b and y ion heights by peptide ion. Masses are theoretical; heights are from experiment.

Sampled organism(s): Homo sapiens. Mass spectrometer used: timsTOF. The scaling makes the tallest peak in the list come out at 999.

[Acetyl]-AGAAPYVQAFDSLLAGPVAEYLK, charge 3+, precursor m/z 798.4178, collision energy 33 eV
[
242.114 542 <b3>
313.151 621 <b4>
410.234 481 <y7^2>
438.745 536 <y8^2>
530.805 999 <y10^2>
672.335 463 <b7>
722.408 725 <y6>
819.461 305 <y7>
876.483 512 <y8>
947.520 560 <y9>
1018.499 238 <b10>
1041.051 536 <y19^2>
1060.604 256 <y10>
1220.558 292 <b12>
]

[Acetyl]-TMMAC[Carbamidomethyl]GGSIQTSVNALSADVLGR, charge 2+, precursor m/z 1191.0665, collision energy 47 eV
[
232.140 999 <y2>
345.224 701 <y3>
406.146 865 <b3>
444.293 403 <y4>
477.184 581 <b4>
559.320 373 <y5>
630.357 745 <y6>
694.236 231 <b6>
717.389 492 <y7>
830.473 641 <y8>
838.289 462 <b8>
901.510 313 <y9>
951.373 380 <b9>
1015.553 552 <y10>
1114.621 224 <y11>
1180.479 231 <b11>
1267.512 388 <b12>
1302.701 418 <y13>
1430.760 261 <y14>
]

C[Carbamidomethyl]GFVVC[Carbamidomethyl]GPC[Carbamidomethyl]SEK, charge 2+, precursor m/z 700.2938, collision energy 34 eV
[
363.187 640 <y3>
365.128 957 <b3>
464.196 661 <b4>
523.218 324 <y4>
563.265 703 <b5>
620.271 999 <y5>
677.292 415 <y6>
723.295 408 <b6>
837.323 915 <y7>
936.391 394 <y8>
1035.460 436 <y9>
1239.550 246 <y11>
]